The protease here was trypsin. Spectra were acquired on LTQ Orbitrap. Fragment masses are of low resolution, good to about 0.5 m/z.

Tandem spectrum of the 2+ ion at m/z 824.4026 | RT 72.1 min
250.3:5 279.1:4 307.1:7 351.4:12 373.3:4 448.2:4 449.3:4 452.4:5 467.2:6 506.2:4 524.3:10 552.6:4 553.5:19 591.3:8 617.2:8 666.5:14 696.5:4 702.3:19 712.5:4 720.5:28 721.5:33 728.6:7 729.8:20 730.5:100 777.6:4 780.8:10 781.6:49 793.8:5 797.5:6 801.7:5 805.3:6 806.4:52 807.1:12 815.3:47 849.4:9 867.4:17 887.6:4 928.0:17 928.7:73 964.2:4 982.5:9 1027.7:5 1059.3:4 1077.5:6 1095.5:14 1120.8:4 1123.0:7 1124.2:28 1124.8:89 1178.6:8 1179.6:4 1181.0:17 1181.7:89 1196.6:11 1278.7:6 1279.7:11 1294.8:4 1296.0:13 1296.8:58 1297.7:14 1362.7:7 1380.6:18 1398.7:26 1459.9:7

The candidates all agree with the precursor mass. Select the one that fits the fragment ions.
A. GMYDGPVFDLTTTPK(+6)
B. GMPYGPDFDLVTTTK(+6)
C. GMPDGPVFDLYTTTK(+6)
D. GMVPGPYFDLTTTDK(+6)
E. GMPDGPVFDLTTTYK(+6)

Candidate A, GMYDGPVFDLTTTPK(+6). b and y ions matched to peaks: 22 for A, 5 for B, 4 for C, 9 for D and 4 for E.

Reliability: 0.99
Peaks accounted for:
y2 250.3
y3 351.4
b4-H2O 449.3
y4 452.4
b4 467.2
b5 524.3
y5 553.5
y6 666.5
b7 720.5
y13-H2O^2+ 721.5
y13^2+ 730.5
y7 781.6
parent-H2O^2+ 815.3
b8-H2O 849.4
b8 867.4
y8 928.7
b9 982.5
y9 1027.7
b10-H2O 1077.5
b10 1095.5
y10 1124.8
b11-H2O 1178.6
b11-H2O isotope 1179.6
y11 1181.7
b11 1196.6
y12-H2O 1278.7
b12-H2O 1279.7
y12 1296.8
b12 1297.7
b13-H2O 1380.6
b13 1398.7
y13 1459.9